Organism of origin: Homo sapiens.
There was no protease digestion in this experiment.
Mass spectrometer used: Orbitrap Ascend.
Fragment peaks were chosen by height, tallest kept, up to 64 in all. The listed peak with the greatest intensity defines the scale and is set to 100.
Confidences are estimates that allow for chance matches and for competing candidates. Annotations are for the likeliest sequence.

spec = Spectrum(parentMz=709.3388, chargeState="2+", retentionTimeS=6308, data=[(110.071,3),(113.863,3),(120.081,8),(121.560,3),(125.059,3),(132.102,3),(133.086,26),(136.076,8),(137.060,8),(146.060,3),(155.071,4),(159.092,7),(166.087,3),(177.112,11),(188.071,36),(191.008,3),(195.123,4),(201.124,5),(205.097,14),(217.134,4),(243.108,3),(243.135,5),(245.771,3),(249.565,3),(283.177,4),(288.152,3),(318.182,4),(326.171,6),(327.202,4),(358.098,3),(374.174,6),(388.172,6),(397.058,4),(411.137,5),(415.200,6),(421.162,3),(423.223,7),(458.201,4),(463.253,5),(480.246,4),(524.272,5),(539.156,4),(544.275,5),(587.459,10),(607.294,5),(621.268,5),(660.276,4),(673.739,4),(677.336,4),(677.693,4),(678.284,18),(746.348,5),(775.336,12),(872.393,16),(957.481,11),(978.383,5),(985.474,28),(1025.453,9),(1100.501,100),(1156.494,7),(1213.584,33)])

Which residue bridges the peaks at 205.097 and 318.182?
Taking the difference yields 113.085, in agreement with leucine or isoleucine (L/I), residue mass 113.084.

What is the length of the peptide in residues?
Residue count: 12.

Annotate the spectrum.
[(205.097, "y1 +W"), (318.182, "y2 +L"), (458.201, "b4"), (621.268, "b5 +Y"), (678.284, "b6 +G"), (775.336, "b7 +P"), (388.172, "b7++"), (872.393, "b8 +P"), (985.474, "b9 +I"), (1100.501, "b10 +D"), (1213.584, "b11 +L"), (607.294, "b11++"), (415.200, "y3-H2O"), (660.276, "b6-H2O"), (957.481, "a9"), (326.171, "internal PID"), (423.223, "internal PPID"), (136.076, "Y immonium"), (159.092, "W immonium")]

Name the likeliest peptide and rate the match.
GERDYGPPIDLW
Reliability: confident

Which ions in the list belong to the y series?
y1 and y2.

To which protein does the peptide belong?
Cyclin-dependent kinase 9 (CDK9, P50750), residues 202 to 213.

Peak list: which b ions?
b4, b5, b6, b7, b8, b9, b10 and b11.